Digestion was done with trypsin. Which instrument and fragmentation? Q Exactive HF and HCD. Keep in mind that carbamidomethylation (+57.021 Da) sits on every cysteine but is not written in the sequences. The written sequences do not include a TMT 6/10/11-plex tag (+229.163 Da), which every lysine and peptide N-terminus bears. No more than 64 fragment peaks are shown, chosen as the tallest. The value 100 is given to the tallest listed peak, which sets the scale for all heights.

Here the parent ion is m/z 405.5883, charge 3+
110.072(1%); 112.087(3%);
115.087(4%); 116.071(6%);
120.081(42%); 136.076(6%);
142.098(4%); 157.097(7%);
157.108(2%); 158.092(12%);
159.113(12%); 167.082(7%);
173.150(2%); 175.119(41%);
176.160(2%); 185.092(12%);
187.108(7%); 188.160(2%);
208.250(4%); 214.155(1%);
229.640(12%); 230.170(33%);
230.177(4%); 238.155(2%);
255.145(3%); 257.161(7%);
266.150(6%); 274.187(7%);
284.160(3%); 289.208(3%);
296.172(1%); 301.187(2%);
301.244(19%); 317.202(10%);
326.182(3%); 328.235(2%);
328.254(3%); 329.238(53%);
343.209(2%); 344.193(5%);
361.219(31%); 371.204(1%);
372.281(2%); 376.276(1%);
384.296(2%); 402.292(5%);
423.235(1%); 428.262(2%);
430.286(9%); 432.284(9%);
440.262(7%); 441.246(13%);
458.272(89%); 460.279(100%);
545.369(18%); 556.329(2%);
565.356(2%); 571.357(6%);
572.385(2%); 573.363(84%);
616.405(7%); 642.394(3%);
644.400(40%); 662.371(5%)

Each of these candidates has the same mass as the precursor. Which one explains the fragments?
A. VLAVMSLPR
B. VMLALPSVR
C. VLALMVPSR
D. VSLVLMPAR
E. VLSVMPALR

VMLALPSVR, labeled B. Number of matched b and y ions: 2 for A, 11 for B, 4 for C, 3 for D and 2 for E.

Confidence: 0.99
Annotation:
460.279	b(2)
458.272	y(4)
573.363	b(3)
329.238	b(1)
175.119	y(1)
644.400	b(4)
230.170	cleaved tag
361.219	y(3)
301.244	a(1)
545.369	a(3)
441.246	y(4)-NH3
158.092	y(1)-NH3
185.092	internal PS
159.113	internal SV-CO
229.640	y(4)^2
432.284	a(2)
440.262	y(4)-H2O
167.082	internal PS-H2O
157.097	internal PS-CO
257.161	y(2)-NH3
187.108	internal SV
616.405	a(4)
274.187	y(2)
571.357	y(5)
266.150	internal PSV-H2O
344.193	y(3)-NH3
284.160	internal PSV
642.394	y(6)
112.087	R-NH3 immonium
157.108	y(1)-H2O
343.209	y(3)-H2O